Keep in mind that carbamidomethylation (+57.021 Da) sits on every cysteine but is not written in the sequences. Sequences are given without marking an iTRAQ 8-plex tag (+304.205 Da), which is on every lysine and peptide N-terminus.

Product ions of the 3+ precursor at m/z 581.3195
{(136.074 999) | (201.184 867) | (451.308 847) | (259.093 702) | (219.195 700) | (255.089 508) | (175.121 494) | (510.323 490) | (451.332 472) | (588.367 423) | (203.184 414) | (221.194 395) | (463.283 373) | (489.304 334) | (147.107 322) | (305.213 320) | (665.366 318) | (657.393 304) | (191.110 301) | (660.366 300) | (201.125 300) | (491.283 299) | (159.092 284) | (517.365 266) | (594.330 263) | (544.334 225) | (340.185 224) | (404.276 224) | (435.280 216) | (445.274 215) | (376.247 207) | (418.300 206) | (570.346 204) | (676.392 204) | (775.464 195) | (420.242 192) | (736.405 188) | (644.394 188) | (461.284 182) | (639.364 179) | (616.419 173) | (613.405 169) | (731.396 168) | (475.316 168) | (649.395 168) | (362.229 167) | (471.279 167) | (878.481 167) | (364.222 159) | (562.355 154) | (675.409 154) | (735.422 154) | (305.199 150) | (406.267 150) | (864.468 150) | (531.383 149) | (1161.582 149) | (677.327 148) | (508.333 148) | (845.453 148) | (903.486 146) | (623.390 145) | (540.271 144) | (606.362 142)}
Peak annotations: {"175.12": "y1+", "305.21": "tag ion", "376.25": "b1+", "435.28": "a2+", "445.27": "b2-H2O+", "463.28": "b2+", "594.33": "b3+", "660.37": "y6+", "665.37": "b4+", "731.40": "y7+", "736.41": "b5+", "864.47": "b6+", "878.48": "y8+"}
First choice: ASMAAQFAAEATLR - probable, 90%
Monoisotopic mass: 1740.9136 Da | Intensity explained: 19% | Bond coverage: 9 of 13 | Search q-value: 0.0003 | Observed mass: 1740.937 Da

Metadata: The sample analysed here came from Arachis hypogaea. The digestion used trypsin. The data come from TripleTOF 5600.